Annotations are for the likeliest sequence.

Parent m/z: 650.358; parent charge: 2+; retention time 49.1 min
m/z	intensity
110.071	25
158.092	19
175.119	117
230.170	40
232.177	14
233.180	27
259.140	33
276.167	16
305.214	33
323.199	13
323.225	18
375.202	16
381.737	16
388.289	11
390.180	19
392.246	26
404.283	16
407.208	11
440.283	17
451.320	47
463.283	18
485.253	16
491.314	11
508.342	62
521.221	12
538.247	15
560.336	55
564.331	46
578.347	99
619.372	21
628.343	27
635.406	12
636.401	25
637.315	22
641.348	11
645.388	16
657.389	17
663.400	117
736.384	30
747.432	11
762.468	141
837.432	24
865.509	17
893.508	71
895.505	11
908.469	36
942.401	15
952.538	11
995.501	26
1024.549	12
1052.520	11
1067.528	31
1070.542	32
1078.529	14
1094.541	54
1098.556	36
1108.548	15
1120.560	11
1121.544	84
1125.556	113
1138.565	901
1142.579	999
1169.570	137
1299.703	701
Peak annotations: y1 +R 175.119, y2 +T 276.167, y3 +M 407.208, y4 +M 538.247, y5 +V 637.315, y6 +V 736.384, y7 +T 837.432, y8 +A 908.469, b1 +(+304.21)-S 392.246, b2 +A 463.283, b3 +T 564.331, b4 +V 663.400, b5 +V 762.468, b6 +M 893.508, b7 +M 1024.549, y1-NH3 158.092, y2-NH3 259.140, y3-NH3 390.180, y4-NH3 521.221, b4-H2O 645.388, a4 635.406, a6 865.509, precursor-H2O^2+ 641.348, precursor 1299.703, intact tag 305.214
First choice: (+304.21)-SATVVMMTR (0.99)
Modified residues: a TMTpro tag on the N-terminus
Elemental formula: C48[13C]7H99N13[15N]2O16S2
Monoisotopic mass: 1298.7011 Da
Intensity explained: 34%
Backbone bonds with an ion: 8 of 8
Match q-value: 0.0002
Order taken from the database: none

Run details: The sample comes from Rattus norvegicus. The sample: material: hippocampus; time: aged (70 weeks old at start); tmt mix: ethanol gavage and water gavage rats; fraction: 8. The protease used was trypsin. These spectra were measured on Q Exactive HF.